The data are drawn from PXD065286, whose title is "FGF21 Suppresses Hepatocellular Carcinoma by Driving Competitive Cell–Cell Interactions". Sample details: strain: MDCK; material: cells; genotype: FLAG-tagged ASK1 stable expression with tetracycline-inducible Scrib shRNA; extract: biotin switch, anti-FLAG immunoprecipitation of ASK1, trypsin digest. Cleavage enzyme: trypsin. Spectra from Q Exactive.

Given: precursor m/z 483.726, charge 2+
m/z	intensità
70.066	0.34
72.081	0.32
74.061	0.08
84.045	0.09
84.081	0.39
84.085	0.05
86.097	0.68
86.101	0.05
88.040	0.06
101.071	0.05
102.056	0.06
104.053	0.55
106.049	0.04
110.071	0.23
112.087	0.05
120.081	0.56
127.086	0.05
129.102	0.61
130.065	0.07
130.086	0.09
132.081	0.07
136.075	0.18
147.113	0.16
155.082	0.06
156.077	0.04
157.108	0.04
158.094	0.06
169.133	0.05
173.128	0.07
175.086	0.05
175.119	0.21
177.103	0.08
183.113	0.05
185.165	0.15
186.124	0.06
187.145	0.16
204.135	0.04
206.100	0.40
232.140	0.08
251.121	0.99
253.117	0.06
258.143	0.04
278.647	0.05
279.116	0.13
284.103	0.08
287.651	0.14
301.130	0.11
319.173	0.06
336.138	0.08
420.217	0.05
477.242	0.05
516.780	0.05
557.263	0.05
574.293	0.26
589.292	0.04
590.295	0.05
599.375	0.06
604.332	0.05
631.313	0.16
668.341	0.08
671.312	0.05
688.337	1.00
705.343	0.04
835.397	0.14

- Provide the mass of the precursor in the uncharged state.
  The expression (m/z − 1.00728) × 2 evaluates to 965.437 Da.

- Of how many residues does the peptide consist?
  Its length is 10 residues.

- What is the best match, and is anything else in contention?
  MFGGPGTGSR
Posterior probability: 99%

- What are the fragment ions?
  70.066 -> immonium P; 74.061 -> immonium T; 104.053 -> immonium M; 112.087 -> immonium R-NH3; 120.081 -> immonium F; 127.086 -> internal GP-CO; 155.082 -> internal GP; 157.108 -> y1-H2O+; 158.094 -> y1-NH3+; 175.119 -> y1+; 251.121 -> a2+; 278.647 -> y6-H2O++; 279.116 -> b2+; 287.651 -> y6++; 319.173 -> y3+; 336.138 -> b3+; 420.217 -> y4+; 477.242 -> y5+; 557.263 -> y6-NH3+; 574.293 -> y6+; 631.313 -> y7+; 671.312 -> y8-NH3+; 688.337 -> y8+; 835.397 -> y9+